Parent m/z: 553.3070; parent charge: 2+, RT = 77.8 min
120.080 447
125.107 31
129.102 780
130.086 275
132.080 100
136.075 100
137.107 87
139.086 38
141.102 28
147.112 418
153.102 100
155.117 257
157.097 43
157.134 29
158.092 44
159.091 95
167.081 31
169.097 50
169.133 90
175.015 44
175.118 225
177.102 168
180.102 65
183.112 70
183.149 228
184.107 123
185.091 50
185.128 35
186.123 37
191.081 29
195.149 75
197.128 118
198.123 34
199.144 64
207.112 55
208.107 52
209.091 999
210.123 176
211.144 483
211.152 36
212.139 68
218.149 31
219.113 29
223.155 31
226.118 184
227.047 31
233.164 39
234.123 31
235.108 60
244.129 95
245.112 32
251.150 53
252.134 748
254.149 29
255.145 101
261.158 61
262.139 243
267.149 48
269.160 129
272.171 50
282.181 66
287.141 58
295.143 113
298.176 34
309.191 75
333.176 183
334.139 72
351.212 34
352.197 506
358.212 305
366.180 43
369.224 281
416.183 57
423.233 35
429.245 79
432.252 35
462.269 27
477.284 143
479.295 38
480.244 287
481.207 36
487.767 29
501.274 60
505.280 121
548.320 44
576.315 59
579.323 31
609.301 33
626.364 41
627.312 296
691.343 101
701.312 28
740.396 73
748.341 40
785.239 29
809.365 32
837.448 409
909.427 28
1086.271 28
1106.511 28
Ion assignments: [(147.112, "y1 +K"), (262.139, "y2 +D"), (333.176, "y3 +A"), (480.244, "y4 +F"), (627.312, "y5 +F"), (740.396, "y6 +L"), (837.448, "y7 +P"), (269.160, "b2 +[Delta:H(2)C(2)]-NK"), (479.295, "b4 +PL"), (626.364, "b5 +F"), (129.102, "y1-H2O"), (130.086, "y1-NH3"), (244.129, "y2-H2O"), (245.112, "y2-NH3"), (609.301, "y5-H2O"), (251.150, "b2-H2O"), (252.134, "b2-NH3"), (462.269, "b4-NH3"), (334.139, "int(FAD)"), (358.212, "int(PLF)"), (366.180, "int(FFA)"), (481.207, "int(FFAD)"), (505.280, "int(PLFF)"), (576.315, "int(PLFFA)"), (691.343, "int(PLFFAD)"), (120.080, "Imm-F")]
Matches:
- [Delta:H(2)C(2)]-NKPLFFADK: strong, 85%
Modified residues: an acetaldehyde adduct on the N-terminus
Monoisotopic mass: 1104.5968 Da
Precursor error: +2.4 ppm
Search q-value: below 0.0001
Protein: Annexin A6 (ANXA6, P08133)
Species: Homo sapiens
Neutral mass: 1104.599 Da
Stretches of unproven order: N1-K2

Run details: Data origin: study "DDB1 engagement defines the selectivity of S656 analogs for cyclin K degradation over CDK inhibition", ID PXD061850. The biological source of the sample is Homo sapiens. Recorded for this sample: strain: OCI-AML5; material: cells. Protease for the digest: trypsin. The fragmentation method was HCD, and the measurements were made on Q Exactive HF.